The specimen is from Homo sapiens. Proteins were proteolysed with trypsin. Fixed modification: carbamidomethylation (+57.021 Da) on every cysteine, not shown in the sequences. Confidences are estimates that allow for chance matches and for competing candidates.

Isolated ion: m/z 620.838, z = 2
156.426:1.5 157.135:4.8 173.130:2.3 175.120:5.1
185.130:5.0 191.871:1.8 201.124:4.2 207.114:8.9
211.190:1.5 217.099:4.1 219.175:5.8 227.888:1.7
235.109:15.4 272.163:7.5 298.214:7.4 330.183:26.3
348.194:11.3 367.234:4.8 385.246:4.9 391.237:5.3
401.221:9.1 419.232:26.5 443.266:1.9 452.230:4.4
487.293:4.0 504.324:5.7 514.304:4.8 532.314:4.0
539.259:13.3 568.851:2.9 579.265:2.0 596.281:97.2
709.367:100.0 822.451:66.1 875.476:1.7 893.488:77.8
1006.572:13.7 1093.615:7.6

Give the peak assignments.
175.12 y1 +R; 452.23 y3 +YN; 539.26 y4 +S; 596.28 y5 +G; 709.37 y6 +L; 822.45 y7 +I; 893.49 y8 +A; 1006.57 y9 +I; 1093.62 y10 +S; 235.11 b2 +FS; 348.19 b3 +I; 419.23 b4 +A; 532.31 b5 +I; 875.48 y8-H2O; 217.10 b2-H2O; 330.18 b3-H2O; 401.22 b4-H2O; 514.30 b5-H2O; 207.11 a2; 391.24 a4; 504.32 a5; 157.14 IA-CO internal; 173.13 SI-CO internal; 185.13 IA internal; 201.12 SI internal; 272.16 SIA internal; 298.21 IAI internal; 385.25 SIAI internal

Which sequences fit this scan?
#1 FSIAILGSYNR - almost certain

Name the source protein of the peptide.
Integrin alpha-1 (ITGA1, P56199), residues 305 to 315.

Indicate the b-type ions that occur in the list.
b2, b3, b4 and b5.

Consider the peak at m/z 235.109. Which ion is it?
The peak at m/z 235.109 belongs to b2, i.e. the first 2 residues (FS), charge 1+.

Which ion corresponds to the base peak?
Peak m/z 709.367 -> y6: the last 6 residues (LGSYNR), charge 1+.